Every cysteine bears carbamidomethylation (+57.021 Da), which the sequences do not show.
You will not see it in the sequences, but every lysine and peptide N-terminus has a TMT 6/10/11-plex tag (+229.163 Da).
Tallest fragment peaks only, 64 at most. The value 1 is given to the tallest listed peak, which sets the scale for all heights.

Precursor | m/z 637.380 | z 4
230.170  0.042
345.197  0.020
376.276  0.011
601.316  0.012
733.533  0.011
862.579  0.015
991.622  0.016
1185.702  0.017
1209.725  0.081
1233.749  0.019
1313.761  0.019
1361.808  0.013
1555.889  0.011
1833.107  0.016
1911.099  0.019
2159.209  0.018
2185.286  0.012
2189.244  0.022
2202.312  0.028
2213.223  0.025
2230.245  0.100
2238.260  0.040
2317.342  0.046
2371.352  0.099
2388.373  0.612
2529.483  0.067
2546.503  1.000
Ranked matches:
1) DQQLNKQLEEEKK	90%
Monoisotopic mass: 2545.4887 Da
Backbone bonds with an ion: 9 of 12
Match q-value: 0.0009
Species: Homo sapiens
Precursor neutral mass: 2545.491 Da
Fragment matches:
* 230.170 = whole tag
* 345.197 = b1
* 376.276 = y1
* 601.316 = b3
* 733.533 = y2
* 862.579 = y3
* 991.622 = y4
* 1185.702 = b6
* 1233.749 = y6
* 1313.761 = b7
* 1361.808 = y7
* 1555.889 = b9
* 1833.107 = y9
* 2185.286 = y12-NH3
* 2202.312 = y12
* 2546.503 = parent

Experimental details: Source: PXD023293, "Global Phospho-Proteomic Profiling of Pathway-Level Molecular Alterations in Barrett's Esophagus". Taxonomy: Homo sapiens. Sample conditions: material: esophageal biopsy; multiplexed: Barrett's esophagus, paired adjacent normal and non-Barrett's control biopsies. Protease used: trypsin. Acquired on Q Exactive HF-X. Fragment m/z values are singly charged equivalents where a charge could be assigned, and as recorded otherwise.